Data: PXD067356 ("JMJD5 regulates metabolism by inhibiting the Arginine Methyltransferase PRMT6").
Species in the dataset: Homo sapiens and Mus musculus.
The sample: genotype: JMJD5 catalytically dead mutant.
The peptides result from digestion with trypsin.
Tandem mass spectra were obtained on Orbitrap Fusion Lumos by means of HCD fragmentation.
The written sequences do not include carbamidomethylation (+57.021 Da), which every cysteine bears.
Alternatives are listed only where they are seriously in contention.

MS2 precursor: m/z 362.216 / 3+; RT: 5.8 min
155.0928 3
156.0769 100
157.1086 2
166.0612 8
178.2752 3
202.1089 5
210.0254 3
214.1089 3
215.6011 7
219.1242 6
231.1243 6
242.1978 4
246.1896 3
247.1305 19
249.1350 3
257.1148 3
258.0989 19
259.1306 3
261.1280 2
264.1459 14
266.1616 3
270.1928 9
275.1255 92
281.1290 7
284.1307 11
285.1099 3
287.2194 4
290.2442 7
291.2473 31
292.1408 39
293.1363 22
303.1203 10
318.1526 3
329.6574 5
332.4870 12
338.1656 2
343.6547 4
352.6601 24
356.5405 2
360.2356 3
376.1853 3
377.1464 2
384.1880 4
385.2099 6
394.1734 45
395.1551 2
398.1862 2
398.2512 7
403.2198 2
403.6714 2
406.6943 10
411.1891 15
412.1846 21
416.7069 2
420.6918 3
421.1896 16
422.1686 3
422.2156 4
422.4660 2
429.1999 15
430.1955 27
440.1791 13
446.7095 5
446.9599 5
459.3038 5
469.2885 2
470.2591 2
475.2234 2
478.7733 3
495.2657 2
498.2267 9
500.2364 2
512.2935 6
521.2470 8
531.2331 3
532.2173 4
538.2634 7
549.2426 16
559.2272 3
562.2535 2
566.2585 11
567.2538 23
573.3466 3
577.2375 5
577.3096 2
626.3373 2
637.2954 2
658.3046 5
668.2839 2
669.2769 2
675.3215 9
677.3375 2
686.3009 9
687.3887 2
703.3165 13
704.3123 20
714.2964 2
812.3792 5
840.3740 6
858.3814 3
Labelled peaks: y3 +RGK = 360.2356 | y4 +V = 459.3038 | y5 +N = 573.3466 | y6 +N = 687.3887 | b2 +RI = 270.1928 | b3 +Q = 398.2512 | b4 +N = 512.2935 | b5 +N = 626.3373 | b4-NH3 = 495.2657 | a2 = 242.1978 | p-NH3+++ = 356.5405
Candidates:
1. RIQNNVRGK, good
PTMs: none
Molecular formula: C44H81N19O13
Monoisotopic mass: 1083.6261 Da
Explained intensity: 5%
Cleavages seen: 5 of 8
Protein's organism: Homo sapiens